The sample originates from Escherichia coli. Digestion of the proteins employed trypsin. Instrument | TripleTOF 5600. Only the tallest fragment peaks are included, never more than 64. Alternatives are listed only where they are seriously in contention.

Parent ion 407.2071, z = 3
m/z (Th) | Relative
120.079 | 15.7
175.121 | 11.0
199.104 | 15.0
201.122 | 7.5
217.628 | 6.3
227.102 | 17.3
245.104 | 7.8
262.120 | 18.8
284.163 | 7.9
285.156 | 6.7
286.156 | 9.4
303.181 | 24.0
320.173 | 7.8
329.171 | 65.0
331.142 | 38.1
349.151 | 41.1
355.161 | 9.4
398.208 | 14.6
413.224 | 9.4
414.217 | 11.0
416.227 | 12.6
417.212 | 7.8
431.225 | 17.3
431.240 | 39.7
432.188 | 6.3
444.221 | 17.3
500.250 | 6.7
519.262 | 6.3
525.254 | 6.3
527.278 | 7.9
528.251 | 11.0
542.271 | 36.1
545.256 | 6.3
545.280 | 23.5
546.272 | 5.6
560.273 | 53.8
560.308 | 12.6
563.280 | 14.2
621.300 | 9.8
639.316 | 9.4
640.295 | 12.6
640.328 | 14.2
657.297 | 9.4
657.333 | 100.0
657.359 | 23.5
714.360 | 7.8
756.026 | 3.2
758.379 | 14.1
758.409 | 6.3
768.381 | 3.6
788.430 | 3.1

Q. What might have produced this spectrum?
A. FNSLTPEQQR [99%]

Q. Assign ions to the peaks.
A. 175.121 y1; 303.181 y2; 431.240 y3; 560.273 y4; 657.333 y5; 329.171 y5++; 758.379 y6; 320.173 y8+++; 262.120 b2; 349.151 b3; 563.280 b5; 286.156 y2-NH3; 413.224 y3-H2O; 414.217 y3-NH3; 542.271 y4-H2O; 639.316 y5-H2O; 640.295 y5-NH3; 528.251 y9-NH3++; 331.142 b3-H2O; 444.221 b4-H2O; 545.280 b5-H2O; 201.122 internal-SL; 227.102 internal-PE; 355.161 internal-PEQ; 120.079 imm. F